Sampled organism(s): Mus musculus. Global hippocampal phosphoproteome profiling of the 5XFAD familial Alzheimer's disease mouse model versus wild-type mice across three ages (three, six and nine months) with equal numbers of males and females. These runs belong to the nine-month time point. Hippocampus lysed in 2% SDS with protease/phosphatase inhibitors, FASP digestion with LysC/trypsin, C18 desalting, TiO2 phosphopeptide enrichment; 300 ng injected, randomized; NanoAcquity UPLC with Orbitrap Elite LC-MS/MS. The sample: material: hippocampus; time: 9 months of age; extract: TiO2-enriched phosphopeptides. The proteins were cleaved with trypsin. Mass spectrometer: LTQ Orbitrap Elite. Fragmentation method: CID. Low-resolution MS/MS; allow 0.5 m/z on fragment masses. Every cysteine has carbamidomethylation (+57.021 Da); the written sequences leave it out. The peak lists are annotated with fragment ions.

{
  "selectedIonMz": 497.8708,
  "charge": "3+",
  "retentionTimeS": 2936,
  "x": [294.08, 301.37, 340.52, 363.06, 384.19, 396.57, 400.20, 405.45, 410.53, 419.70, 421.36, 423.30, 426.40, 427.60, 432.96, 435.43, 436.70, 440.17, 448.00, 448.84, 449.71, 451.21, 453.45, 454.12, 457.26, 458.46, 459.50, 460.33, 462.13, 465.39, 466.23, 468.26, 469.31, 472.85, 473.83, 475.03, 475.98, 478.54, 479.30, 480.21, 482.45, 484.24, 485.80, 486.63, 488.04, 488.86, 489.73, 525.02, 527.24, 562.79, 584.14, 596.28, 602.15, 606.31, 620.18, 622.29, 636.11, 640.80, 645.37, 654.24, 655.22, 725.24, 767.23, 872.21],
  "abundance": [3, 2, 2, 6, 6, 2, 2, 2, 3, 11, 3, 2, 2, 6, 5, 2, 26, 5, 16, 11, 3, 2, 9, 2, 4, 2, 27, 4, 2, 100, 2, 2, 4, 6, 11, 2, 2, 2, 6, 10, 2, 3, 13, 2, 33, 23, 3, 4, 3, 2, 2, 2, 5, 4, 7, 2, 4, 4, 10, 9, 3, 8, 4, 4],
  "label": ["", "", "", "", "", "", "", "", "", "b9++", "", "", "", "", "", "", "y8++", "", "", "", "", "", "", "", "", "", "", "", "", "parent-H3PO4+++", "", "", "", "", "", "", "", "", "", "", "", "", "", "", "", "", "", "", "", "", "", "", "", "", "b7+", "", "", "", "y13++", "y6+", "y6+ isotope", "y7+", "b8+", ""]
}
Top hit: DSGSSSVFAES[Phospho]PGGK (confidence 0.90)
Molecular formula: C58H91N16O28P
Intensity explained: 37%
Protein match: SRC kinase signaling inhibitor 1 (Srcin1, Q9QWI6)
Location: 578-592
Organism: Mus musculus
Measured neutral mass: 1490.591 Da